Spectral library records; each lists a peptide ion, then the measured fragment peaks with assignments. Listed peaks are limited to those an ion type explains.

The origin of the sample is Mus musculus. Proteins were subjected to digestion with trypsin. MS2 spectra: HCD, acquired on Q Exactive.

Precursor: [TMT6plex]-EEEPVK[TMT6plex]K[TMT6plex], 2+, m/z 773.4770
<pre>
	230.1704;100 "whole tag"
	331.2177;13 "a1"
	359.2126;29 "b1"
	376.2755;30 "y1"
	460.2592;12 "a2"
	465.3322;27 "y4(2+)"
	488.2553;31 "b2"
	585.8406;8 "b6(2+)"
	589.3035;15 "a3"
	594.3741;8 "y6(2+)"
	617.2975;38 "b3"
	733.5347;16 "y2"
	764.9669;3 "parent-17(2+)"
	813.4218;8 "b5"
	929.6536;47 "y4"
	1040.6858;6 "y5-18"
	1058.6930;9 "y5"
	1187.7422;4 "y6"
</pre>
Certainty: confident, 98%

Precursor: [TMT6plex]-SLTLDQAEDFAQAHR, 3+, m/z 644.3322
<pre>
	101.0714;18 "Q immonium"
	102.0554;13 "E immonium"
	110.0717;93 "H immonium"
	120.0810;49 "F immonium"
	175.1190;61 "y1"
	201.0870;8 "int. AE"
	229.1186;17 "int. LD"
	230.1702;100 "whole tag"
	244.0928;16 "int. DQ"
	312.1776;12 "y2"
	317.2023;22 "b1"
	383.2155;18 "y3"
	430.2861;37 "b2"
	511.2728;14 "y4"
	513.3250;35 "b3-18"
	531.3337;76 "b3"
	582.3107;29 "y5"
	626.4064;10 "b4-18"
	729.3787;25 "y6"
	759.4440;42 "b5"
	844.4048;18 "y7"
	887.5004;11 "b6"
</pre>
Certainty: confident, 99%